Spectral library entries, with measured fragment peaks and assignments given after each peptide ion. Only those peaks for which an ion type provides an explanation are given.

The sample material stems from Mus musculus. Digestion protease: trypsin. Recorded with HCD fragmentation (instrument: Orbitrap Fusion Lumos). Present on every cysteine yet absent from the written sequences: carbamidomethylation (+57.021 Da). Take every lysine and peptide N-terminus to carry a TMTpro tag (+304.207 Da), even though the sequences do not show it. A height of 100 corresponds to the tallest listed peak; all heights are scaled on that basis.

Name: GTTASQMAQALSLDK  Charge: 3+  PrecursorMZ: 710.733
101.071	10	Imm-Q
104.053	18	Imm-M
173.129	4	int(LS-CO)
175.090	4	int(MA-CO)
198.087	4	int(SQ-H2O)
200.103	20	int(AQ)
201.123	5	int(LS)
203.085	6	int(MA)
216.098	17	int(SQ)
271.140	9	int(AQA)
305.214	10	tag ion
331.143	13	int(QMA)
451.320	64	y1+
463.284	8	b2+
546.320	10	b3-H2O+
564.331	28	b3+
566.347	94	y2+
635.369	61	b4+
679.431	43	y3+
704.390	14	b5-H2O+
722.401	23	b5+
748.452	8	y4-H2O+
766.464	79	y4+
822.461	6	a6+
832.448	19	b6-H2O+
850.460	100	b6+
879.548	33	y5+
950.585	16	y6+
953.503	6	a7+
981.500	32	b7+
1052.538	33	b8+
1078.643	5	y7+
1180.596	8	b9+
1251.636	5	b10+
Certainty: almost certain

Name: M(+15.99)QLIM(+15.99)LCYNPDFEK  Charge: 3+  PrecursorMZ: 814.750
120.081	9	Imm-F
136.076	24	Imm-Y
185.092	12	int(PD-CO)
213.087	33	int(PD)
233.132	13	int(IM(+15.99)-CO)
261.127	17	int(IM(+15.99))
274.122	12	int(LC)
278.114	6	int(YN)
296.107	10	int(CY-CO)
305.215	18	tag ion
324.102	11	int(CY)
360.157	7	int(PDF)
374.211	5	int(LIM(+15.99))
421.158	8	int(M(+15.99)LC)
438.144	11	int(CYN)
451.320	88	y1+
452.250	20	b1+
470.260	26	y5++
516.312	9	b2-CH4SO+
562.353	11	y2-H2O+
580.309	53	b2+
580.363	53	y2+
629.396	19	b3-CH4SO+
665.399	16	a3+
693.393	80	b3+
727.432	63	y3+
742.478	26	b4-CH4SO+
778.480	8	a4+
806.477	84	b4+
842.458	28	y4+
889.514	28	b5-CH4SO+
921.497	10	y5-H2O+
939.511	100	y5+
953.512	45	b5+
1002.599	13	b6-CH4SO+
1053.556	12	y6+
1066.601	15	b6+
1162.624	6	b7-CH4SO+
Certainty: almost certain

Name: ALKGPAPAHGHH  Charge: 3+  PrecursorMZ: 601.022
110.071	70	Imm-H
156.077	100	y1+
167.093	12	int(HG-CO)
195.088	14	int(HG)
275.125	36	y2-H2O+
293.136	13	y2+
305.215	25	tag ion
332.147	7	y3-H2O+
350.158	22	y3+
376.252	19	b1+
461.322	14	b3++
487.217	12	y4+
489.336	12	b2+
489.834	16	b4++
573.879	73	b6++
595.018	11	prec-H2O+++
655.307	18	y6+
657.924	61	b8++
726.454	26	b9++
754.964	28	b10++
880.420	12	y9+
Certainty: almost certain